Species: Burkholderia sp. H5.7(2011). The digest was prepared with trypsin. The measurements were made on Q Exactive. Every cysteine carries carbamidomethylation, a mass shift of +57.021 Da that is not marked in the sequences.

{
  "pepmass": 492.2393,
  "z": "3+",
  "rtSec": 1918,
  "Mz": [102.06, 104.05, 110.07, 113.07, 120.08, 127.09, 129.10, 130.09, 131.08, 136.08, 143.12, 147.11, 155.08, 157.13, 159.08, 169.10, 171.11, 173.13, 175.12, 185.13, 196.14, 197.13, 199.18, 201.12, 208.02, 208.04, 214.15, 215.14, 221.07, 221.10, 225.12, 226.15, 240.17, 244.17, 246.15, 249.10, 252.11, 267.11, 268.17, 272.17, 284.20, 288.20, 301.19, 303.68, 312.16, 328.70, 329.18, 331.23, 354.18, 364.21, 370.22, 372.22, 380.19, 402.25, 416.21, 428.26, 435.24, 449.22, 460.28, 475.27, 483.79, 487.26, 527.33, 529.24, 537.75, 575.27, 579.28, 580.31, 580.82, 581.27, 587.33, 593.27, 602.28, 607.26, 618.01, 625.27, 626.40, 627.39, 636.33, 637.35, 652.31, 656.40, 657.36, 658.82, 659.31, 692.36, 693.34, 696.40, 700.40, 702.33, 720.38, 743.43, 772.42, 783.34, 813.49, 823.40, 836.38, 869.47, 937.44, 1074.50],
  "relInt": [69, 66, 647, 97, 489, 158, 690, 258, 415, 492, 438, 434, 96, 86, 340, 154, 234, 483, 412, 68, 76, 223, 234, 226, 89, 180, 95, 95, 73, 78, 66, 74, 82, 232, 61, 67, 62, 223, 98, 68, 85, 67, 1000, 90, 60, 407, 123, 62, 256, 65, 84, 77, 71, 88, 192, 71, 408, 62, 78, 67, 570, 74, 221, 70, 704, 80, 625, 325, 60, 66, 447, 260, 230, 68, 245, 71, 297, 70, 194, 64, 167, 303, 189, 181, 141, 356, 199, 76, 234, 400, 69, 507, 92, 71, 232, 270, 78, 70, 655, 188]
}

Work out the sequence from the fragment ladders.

The uncharged mass of the precursor at m/z 492.2393 (3+) is 1473.696 Da.

y series, C-terminal end first, starting from the mass of water plus a proton (19.018):
y1 147.11: +128.09 = K
y2 244.17: +97.06 = P
y3 301.19: +57.02 = G
y4 416.21: +115.02 = D
y5 579.28: +163.07 = Y
y6 692.36: +113.08 = L/I
y7 823.40: +131.04 = M
y8 937.44: +114.04 = N
y9 1074.50: +137.06 = H
Beyond the last y ion, up to the whole peptide (MH+): 400.20 = an open gap

b series, reading in from the N-terminus, initial value a proton (1.007):
b2 159.08: +158.07 = possibly A + S, or G + T (order not shown)
b? 652.31: +493.23 = an open gap
b? 783.34: +131.03 = M

Given the precursor mass, the b ion at 159.08 and the y ion at 1074.50 break bonds that are 242.13 apart: possibly E + L/I, or K + N (order not shown)

From these steps alone: <158.07><242.13>HNMLYDGPK. Any L could be I.

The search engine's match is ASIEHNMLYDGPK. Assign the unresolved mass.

158.07 = AS (calculated 158.069)
242.13 = IE (calculated 242.127)
Total: 1473.692 Da calculated, 1473.696 Da from the precursor.

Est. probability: 0.99
Assigned peaks: 147.11 -> y1 | 244.17 -> y2 | 301.19 -> y3 | 416.21 -> y4 | 579.28 -> y5 | 692.36 -> y6 | 823.40 -> y7 | 937.44 -> y8 | 1074.50 -> y9 | 537.75 -> y9 2+ | 602.28 -> y10 2+ | 658.82 -> y11 2+ | 702.33 -> y12 2+ | 159.08 -> b2 | 652.31 -> b6 | 783.34 -> b7 | 129.10 -> y1-H2O | 130.09 -> y1-NH3 | 226.15 -> y2-H2O | 529.24 -> y9-NH3 2+ | 593.27 -> y10-H2O 2+ | 693.34 -> y12-H2O 2+ | 607.26 -> b11-H2O 2+ | 131.08 -> a2 | 127.09 -> GP-CO internal | 155.08 -> GP internal | 173.13 -> SI-CO internal | 201.12 -> SI internal | 249.10 -> EH-H2O internal | 252.11 -> HN internal | 267.11 -> EH internal | 380.19 -> IEH internal | 102.06 -> E immonium | 104.05 -> M immonium | 110.07 -> H immonium | 136.08 -> Y immonium